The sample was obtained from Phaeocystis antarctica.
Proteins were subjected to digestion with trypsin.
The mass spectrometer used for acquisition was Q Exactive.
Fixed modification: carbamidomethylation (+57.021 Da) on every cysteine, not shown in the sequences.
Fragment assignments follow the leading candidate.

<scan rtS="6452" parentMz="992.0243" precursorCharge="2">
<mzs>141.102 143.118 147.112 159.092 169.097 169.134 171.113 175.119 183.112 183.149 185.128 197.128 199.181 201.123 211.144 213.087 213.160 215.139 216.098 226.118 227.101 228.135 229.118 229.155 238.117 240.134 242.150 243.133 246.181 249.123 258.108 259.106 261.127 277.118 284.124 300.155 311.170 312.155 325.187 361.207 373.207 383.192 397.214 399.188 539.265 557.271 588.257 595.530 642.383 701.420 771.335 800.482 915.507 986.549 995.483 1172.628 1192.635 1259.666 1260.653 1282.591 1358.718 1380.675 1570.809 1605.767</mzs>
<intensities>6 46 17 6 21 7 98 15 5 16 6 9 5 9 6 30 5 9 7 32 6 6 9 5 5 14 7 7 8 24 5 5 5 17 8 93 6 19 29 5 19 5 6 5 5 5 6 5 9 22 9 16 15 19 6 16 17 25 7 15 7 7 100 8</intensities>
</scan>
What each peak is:
143.118 → a2
147.112 → y1
159.092 → immonium W
171.113 → b2
183.149 → int(IP-CO)
201.123 → int(VE-CO)
211.144 → int(IP)
213.087 → int(PD)
215.139 → int(EI-CO)
228.135 → int(GGL)
229.118 → int(VE)
229.155 → y2-NH3
243.133 → int(EI)
246.181 → y2
300.155 → b3
312.155 → int(PDV)
361.207 → y3
399.188 → int(PDVS)
701.420 → y7
800.482 → y8
915.507 → y9
986.549 → y10
1172.628 → y11
1259.666 → y12
1358.718 → y13
1570.809 → y15
Match: AVEIPDVSWADVGGLLDVK (confidence 99%)
Mods: none
Calculated monoisotopic mass: 1982.0361 Da
Explained intensity: 62%
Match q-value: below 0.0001
Protein's organism: Phaeocystis antarctica